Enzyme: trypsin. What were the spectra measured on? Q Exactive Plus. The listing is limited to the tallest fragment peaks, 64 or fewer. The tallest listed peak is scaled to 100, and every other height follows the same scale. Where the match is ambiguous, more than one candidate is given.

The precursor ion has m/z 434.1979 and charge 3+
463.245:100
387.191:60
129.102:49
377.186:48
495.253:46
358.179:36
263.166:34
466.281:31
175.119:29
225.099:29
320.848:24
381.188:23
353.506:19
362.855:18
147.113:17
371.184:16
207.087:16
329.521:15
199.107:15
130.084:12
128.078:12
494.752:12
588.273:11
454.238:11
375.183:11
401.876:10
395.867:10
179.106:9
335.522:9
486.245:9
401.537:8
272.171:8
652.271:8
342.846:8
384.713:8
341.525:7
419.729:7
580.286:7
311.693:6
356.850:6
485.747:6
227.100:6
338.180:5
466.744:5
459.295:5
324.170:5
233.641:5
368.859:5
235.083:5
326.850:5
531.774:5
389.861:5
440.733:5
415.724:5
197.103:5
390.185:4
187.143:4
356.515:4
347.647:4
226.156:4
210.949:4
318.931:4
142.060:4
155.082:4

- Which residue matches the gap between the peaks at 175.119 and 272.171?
  The interval measures 97.052 and matches proline (P), residue mass 97.053.

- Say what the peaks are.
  {"y1": 175.12, "y2": 272.17, "y4": 466.28, "y4²⁺": 233.64, "y5²⁺": 311.69, "y7²⁺": 419.73, "y8²⁺": 463.25, "y9²⁺": 531.77, "y2-NH3²⁺": 128.08, "y8-H2O²⁺": 454.24, "p-H3PO4³⁺": 401.54, "p-H3PO4³⁺ 13C": 401.88}

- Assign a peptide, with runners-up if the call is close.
  AS[+79.9663]HSSERPPPR (confidence 98%)

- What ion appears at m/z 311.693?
  m/z 311.693: y5²⁺, the last 5 residues (RPPPR), charge 2+.

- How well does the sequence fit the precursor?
  -0.2 ppm, based on a calculated m/z of 434.1980.